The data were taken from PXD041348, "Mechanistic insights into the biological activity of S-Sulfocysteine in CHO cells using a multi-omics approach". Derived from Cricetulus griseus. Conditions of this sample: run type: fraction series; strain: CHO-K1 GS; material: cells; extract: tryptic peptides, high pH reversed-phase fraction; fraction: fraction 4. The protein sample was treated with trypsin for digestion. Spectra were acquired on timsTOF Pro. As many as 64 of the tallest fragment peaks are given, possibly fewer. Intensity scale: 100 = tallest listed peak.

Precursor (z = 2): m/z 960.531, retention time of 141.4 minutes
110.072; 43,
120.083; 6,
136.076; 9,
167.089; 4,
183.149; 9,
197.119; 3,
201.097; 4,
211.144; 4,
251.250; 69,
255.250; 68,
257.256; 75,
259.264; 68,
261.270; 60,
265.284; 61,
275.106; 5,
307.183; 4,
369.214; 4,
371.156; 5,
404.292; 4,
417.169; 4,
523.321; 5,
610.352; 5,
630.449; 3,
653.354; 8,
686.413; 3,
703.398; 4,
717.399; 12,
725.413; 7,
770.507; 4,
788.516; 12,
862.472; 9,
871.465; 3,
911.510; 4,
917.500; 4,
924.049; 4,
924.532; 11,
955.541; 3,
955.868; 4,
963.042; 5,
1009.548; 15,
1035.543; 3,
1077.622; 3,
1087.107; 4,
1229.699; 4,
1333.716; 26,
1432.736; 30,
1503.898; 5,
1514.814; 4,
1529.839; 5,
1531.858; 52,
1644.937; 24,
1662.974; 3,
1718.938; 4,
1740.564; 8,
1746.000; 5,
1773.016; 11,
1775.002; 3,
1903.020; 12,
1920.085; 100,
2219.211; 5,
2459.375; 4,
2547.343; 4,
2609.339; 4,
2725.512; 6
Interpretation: (+304.21)-SVYAHFPINVVIQE
Confidence: 99%
Modifications: a TMTpro tag on the N-terminus
Molecular formula: C84[13C]7H139N19[15N]2O24
Monoisotopic mass: 1919.0477 Da
Bonds covered: 7 of 13
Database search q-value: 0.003
Specificity: one end was not made by the enzyme
Peak labels: immonium H (110.07), immonium F (120.08), immonium Y (136.08), int(PINVV) (523.32), b4 (725.41), b5 (862.47), y8 (911.51), b6 (1009.55), b9 (1333.72), b11-NH3 (1514.81), b11 (1531.86), b12 (1644.94), b13 (1773.02)